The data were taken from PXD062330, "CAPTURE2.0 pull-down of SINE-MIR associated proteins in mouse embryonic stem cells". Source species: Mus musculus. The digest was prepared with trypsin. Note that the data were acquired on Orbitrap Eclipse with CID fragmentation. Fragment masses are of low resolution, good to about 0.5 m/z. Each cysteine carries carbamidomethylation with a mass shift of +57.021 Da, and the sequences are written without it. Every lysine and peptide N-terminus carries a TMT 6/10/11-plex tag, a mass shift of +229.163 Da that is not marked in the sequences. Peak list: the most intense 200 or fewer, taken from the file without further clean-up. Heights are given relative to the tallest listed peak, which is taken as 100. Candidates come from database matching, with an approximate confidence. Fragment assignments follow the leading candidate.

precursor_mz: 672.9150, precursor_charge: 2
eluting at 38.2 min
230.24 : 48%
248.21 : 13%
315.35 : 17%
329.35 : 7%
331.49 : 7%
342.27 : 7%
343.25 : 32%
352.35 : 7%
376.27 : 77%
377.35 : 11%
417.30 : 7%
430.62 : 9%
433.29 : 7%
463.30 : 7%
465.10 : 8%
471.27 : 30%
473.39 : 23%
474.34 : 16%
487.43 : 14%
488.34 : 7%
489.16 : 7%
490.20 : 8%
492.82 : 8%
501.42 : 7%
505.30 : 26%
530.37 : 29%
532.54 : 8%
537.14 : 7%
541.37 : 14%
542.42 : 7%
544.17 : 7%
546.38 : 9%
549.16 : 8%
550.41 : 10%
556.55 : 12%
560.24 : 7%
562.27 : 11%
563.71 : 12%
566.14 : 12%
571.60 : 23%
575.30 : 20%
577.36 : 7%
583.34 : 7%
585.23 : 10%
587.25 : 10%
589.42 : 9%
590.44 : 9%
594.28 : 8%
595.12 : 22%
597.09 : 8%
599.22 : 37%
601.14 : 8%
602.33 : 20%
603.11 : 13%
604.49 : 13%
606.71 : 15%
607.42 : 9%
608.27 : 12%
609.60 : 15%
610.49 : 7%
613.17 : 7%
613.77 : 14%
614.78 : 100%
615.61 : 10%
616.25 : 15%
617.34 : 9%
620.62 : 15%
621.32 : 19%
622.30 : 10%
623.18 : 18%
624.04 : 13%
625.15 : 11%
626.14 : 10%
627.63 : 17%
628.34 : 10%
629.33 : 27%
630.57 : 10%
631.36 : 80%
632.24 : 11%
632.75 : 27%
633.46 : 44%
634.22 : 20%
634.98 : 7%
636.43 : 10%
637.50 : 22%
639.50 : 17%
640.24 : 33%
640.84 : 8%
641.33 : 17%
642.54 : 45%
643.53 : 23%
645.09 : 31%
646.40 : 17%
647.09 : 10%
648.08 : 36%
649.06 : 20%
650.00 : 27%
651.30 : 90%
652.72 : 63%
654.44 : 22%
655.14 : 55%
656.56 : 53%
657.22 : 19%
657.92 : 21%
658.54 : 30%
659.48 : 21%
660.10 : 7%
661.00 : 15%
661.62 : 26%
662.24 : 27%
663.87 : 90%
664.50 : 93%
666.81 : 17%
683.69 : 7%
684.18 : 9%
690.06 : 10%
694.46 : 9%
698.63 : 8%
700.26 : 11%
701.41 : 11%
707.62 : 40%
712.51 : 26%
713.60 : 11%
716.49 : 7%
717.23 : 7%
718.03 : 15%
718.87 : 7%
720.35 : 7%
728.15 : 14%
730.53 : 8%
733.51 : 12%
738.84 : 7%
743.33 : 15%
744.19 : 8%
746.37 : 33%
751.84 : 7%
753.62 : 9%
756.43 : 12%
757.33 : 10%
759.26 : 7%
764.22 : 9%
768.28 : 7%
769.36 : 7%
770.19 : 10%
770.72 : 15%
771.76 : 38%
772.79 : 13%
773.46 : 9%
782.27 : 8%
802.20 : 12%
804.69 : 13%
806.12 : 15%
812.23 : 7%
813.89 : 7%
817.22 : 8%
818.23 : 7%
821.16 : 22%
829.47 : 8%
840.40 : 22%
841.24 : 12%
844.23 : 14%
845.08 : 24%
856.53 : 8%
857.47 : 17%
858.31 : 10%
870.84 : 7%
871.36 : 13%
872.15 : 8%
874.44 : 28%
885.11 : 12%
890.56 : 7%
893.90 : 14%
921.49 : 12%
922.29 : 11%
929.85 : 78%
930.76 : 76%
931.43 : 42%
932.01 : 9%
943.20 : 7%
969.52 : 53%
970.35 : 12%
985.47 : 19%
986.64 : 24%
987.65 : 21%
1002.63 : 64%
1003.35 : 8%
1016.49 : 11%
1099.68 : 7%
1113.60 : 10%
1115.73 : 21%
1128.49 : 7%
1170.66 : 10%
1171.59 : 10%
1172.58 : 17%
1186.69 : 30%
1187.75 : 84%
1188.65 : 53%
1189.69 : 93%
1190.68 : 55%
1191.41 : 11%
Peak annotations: 376.27 (y1), 505.30 (y2), 633.46 (y3), 746.37 (y4), 874.44 (y5), 1002.63 (y6), 343.25 (b1), 471.27 (b2), 599.22 (b3), 712.51 (b4), 840.40 (b5), 969.52 (b6), 856.53 (y5-H2O), 694.46 (b4-H2O), 315.35 (a1), 663.87 (precursor-H2O 2+), 377.35 (y1 iso1), 713.60 (b4 iso1), 841.24 (b5 iso1), 970.35 (b6 iso1)
Match: IQQLQEK, 99%
Mass error: -1.8 ppm
Explained intensity: 16%
Taxon: Mus musculus
Neutral mass: 1343.815 Da